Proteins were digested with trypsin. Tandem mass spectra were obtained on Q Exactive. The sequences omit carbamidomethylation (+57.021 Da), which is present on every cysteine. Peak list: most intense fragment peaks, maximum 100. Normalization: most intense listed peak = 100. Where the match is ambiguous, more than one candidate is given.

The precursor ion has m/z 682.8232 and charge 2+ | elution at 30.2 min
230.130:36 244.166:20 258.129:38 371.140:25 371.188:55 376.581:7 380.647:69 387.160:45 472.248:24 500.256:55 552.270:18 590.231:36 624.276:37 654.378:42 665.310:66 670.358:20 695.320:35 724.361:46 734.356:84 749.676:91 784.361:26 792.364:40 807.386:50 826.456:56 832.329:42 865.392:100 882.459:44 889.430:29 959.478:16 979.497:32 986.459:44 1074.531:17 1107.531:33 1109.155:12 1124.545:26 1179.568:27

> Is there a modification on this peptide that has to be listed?
Yes, the peptide is modified: oxidation on M8.

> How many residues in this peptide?
11 residues.

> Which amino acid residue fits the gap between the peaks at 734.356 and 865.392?
It works out to 131.036, which fits methionine (M) (residue mass 131.040).

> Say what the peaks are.
244.166 y2 | 734.356 y6 | 865.392 y7 | 1107.531 y9 | 387.160 b3 | 500.256 b4 | 670.358 y6-CH4SO | 230.130 a2

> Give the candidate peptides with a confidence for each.
WAEIMTNM(+15.99)QPK [almost certain]

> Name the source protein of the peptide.
FAD-binding domain-containing protein (CHLRE_16g690431v5, A8JAG1), residues 444 to 454.

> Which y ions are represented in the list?
y2, y6, y7 and y9.

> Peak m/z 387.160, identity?
The identity of the m/z 387.160 peak is b3: the first 3 residues (WAE), charge 1+.

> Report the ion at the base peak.
It is y7 at m/z 865.392: the last 7 residues (MTNMQPK), charge 1+.